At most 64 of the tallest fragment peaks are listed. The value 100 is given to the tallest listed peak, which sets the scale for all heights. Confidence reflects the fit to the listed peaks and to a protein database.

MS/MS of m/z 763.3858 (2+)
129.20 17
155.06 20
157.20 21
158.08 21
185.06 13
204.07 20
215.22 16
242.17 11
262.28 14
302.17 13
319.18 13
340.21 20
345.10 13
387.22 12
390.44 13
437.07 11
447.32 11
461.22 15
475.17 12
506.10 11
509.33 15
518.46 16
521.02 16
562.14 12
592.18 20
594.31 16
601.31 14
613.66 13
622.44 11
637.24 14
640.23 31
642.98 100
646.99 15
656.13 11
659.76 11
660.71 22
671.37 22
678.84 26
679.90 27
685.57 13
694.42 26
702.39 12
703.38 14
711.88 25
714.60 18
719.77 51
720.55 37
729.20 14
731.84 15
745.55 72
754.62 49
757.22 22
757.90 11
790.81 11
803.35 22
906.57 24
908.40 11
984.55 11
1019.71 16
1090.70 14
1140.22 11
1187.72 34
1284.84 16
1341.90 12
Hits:
1) SPGPPALWSATAADGK (99%)
Chemical formula: C68H104N18O22; Calculated mass: 1524.7573 Da; Mass error: -0.1 ppm; Share of listed intensity explained: 38%; Bonds covered: 11 of 15
Ion assignments:
204.07	y2
319.18	y3
390.44	y4
461.22	y5
906.57	y9
1019.71	y10
1090.70	y11
1187.72	y12
1284.84	y13
642.98	y13 2+
1341.90	y14
719.77	y15 2+
185.06	b2
242.17	b3
129.20	y1-H2O
302.17	y3-NH3
702.39	y8-H2O
703.38	y8-NH3
157.20	a2
754.62	parent-H2O 2+

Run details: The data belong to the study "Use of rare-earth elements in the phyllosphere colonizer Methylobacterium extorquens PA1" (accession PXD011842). Taxon: Methylorubrum extorquens PA1. Recorded for this sample: strain: PA1; material: bacterial cells; setting: in planta (Arabidopsis thaliana phyllosphere). Proteolysis was carried out with trypsin. Fragmentation was carried out by HCD, with Orbitrap Fusion as the instrument. Low-resolution MS/MS; allow 0.5 m/z on fragment masses.